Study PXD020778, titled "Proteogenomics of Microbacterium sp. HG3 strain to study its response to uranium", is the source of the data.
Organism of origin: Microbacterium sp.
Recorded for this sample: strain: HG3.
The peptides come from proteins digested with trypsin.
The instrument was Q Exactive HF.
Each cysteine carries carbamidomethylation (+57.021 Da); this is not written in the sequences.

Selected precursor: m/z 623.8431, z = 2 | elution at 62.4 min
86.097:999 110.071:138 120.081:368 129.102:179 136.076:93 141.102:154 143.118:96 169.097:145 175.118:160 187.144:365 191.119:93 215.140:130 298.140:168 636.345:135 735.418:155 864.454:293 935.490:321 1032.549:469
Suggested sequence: ITPAEVNAYLR
Conf.: about even
Runners-up: LTPAEVNAYLR - about even
Leucine and isoleucine cannot be told apart here.
Assignments, assuming the first:
86.097  immonium L/I
136.076  immonium Y
141.102  int(PA-28)
169.097  int(PA)
175.118  y1
187.144  a2
215.140  b2
298.140  int(PAE)
636.345  y5
735.418  y6
864.454  y7
935.490  y8
1032.549  y9